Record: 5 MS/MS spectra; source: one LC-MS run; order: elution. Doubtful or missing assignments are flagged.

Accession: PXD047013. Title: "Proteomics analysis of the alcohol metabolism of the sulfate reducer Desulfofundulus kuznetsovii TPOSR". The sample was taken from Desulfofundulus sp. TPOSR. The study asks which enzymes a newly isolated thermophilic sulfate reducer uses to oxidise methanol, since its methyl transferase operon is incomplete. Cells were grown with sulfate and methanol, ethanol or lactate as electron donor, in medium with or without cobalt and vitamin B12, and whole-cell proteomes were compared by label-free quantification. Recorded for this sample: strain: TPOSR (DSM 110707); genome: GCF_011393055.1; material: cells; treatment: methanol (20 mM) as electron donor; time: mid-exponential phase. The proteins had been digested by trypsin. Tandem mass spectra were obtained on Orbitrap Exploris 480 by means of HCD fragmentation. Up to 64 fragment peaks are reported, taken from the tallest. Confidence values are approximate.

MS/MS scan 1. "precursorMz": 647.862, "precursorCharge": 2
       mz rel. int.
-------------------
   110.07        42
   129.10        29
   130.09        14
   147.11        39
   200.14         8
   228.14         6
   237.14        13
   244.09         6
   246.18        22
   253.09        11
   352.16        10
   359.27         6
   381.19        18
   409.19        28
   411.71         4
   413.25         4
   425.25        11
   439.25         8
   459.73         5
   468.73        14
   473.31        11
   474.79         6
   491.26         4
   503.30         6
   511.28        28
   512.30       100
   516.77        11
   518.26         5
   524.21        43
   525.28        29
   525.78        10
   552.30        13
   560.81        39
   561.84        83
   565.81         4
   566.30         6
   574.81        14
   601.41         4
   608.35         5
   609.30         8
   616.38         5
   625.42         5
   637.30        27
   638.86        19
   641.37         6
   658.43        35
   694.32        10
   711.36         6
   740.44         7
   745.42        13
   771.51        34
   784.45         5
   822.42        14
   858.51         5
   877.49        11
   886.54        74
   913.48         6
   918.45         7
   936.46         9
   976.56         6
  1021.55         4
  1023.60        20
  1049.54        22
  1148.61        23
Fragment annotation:
- 147.11: y1 +K
- 246.18: y2 +V
- 359.27: y3 +L
- 473.31: y4 +N
- 601.41: y5 +K
- 658.43: y6 +G
- 771.51: y7 +I
- 886.54: y8 +D
- 1023.60: y9 +H
- 512.30: y9(2+)
- 561.84: y10(2+) +V
- 409.19: b4
- 524.21: b5 +D
- 637.30: b6 +I
- 694.32: b7 +G
- 822.42: b8 +K
- 411.71: b8(2+)
- 936.46: b9 +N
- 468.73: b9(2+)
- 1049.54: b10 +L
- 1148.61: b11 +V
- 574.81: b11(2+)
- 129.10: y1-18
- 130.09: y1-17
- 503.30: y9-18(2+)
- 918.45: b9-18
- 459.73: b9-18(2+)
- 516.77: b10-17(2+)
- 566.30: b11-17(2+)
- 381.19: a4
- 609.30: a6
- 1021.55: a10
- 638.86: prec-18(2+)
- 200.14: int NL-28
- 228.14: int NL
- 237.14: int VH
- 253.09: int HD
- 352.16: int DVH
- 413.25: int IGKN
- 110.07: immonium H
Possible peptides:
1. GDVHDIGKNLVK | 0.99
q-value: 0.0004; Order not fixed by the main ion series: G1-D2

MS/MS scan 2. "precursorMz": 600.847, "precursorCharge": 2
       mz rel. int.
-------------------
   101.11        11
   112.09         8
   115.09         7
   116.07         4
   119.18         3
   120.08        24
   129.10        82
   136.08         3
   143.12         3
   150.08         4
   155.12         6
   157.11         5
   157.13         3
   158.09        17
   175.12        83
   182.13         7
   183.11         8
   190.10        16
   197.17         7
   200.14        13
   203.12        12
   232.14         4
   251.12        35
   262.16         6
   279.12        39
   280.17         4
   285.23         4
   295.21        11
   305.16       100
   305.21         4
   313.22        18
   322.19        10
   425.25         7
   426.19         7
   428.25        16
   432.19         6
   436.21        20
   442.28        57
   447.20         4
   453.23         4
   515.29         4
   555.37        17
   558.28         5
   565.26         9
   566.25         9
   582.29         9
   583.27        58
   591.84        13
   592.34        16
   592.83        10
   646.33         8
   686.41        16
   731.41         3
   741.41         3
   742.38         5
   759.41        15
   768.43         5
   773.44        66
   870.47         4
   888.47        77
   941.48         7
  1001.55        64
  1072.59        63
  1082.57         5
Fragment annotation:
- 175.12: y1 +R
- 232.14: y2 +G
- 442.28: y4 +PI
- 555.37: y5 +I
- 686.41: y6 +M
- 773.44: y7 +S
- 888.47: y8 +D
- 1001.55: y9 +I
- 1072.59: y10 +A
- 200.14: b2 +KA
- 313.22: b3 +I
- 428.25: b4 +D
- 515.29: b5 +S
- 646.33: b6 +M
- 759.41: b7 +I
- 157.11: y1-18
- 158.09: y1-17
- 425.25: y4-17
- 182.13: b2-18
- 183.11: b2-17
- 295.21: b3-18
- 742.38: b7-17
- 101.11: a1
- 285.23: a3
- 591.84: prec-18(2+)
- 447.20: int IDSM
- 112.09: immonium R-17
- 592.34: prec-18(2+) 13C
Possible peptides:
1. KAIDSMIPIGR | 0.99
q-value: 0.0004; Order not fixed by the main ion series: P8-I9

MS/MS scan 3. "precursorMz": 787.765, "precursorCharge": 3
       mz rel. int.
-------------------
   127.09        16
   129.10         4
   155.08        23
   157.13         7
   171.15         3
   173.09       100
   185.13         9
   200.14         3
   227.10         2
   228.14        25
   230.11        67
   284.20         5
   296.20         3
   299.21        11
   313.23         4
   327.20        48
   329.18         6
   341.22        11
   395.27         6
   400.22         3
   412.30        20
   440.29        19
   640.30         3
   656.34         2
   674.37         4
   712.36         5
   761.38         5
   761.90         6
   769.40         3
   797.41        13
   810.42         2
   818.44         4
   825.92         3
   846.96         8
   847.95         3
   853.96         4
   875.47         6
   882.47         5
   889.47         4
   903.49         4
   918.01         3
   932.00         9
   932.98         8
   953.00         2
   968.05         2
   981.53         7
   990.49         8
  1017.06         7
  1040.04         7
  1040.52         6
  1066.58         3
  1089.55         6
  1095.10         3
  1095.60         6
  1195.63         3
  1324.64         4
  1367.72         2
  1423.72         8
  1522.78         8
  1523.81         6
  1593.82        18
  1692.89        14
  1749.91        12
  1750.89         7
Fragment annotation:
- 173.09: y2 +PG
- 230.11: y3 +G
- 329.18: y4 +V
- 400.22: y5 +A
- 1523.81: y15
- 228.14: b3 +GGI
- 327.20: b4 +V
- 440.29: b5 +L
- 1095.60: b11
- 882.47: b17(2+)
- 932.00: b18(2+) +V
- 981.53: b19(2+) +V
- 1017.06: b20(2+) +A
- 1066.58: b21(2+) +V
- 1095.10: b22(2+) +G
- 155.08: y2-18
- 953.00: y19-17(2+)
- 200.14: a3
- 299.21: a4
- 412.30: a5
- 227.10: int PE
- 640.30: int PQEGEV
Possible peptides:
1. GGIVLPETAKEKPQEGEVVAVGPG | 0.90
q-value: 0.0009; Order not fixed by the main ion series: G1-I3, P6-A9, K10-E11, K12-E17, P23-G24

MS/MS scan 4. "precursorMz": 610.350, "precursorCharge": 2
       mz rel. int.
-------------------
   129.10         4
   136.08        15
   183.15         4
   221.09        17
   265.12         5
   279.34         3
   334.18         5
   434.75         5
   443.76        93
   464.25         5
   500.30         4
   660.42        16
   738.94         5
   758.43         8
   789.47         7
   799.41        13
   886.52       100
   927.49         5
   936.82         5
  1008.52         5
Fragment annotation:
- 660.42: y5
- 789.47: y6 +E
- 886.52: y7 +P
- 443.76: y7(2+)
- 500.30: y8(2+) +I
- 221.09: b2 +YG
- 334.18: b3 +I
- 129.10: y1-18
- 434.75: y7-18(2+)
- 136.08: immonium Y
Possible peptides:
1. YGIPEFRLPK | 0.85
2. none of these | 0.15
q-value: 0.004; Order not fixed by the main ion series: Y1-G2, F6-K10

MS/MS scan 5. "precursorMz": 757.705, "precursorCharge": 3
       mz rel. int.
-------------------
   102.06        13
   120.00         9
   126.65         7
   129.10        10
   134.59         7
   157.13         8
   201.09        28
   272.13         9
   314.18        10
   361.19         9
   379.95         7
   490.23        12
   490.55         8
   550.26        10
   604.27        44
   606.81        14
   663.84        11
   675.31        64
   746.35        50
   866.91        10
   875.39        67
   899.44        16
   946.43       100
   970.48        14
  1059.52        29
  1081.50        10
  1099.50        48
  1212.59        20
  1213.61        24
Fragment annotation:
- 361.19: y3 +EGR
- 490.23: y4 +E
- 604.27: y5 +N
- 675.31: y6 +A
- 746.35: y7 +A
- 875.39: y8 +E
- 946.43: y9 +A
- 1059.52: y10 +L
- 1099.50: b12
- 1212.59: b13 +I
- 1081.50: b12-18
- 201.09: int AE
- 272.13: int AEA
- 314.18: int AEI
- 102.06: immonium E
- 1213.61: b13 13C
Possible peptides:
1. GEGGQGVQSVAEILAEAANEEGR | 0.45
2. GEGGQGVQSVAEIIAEAANEEGR | 0.45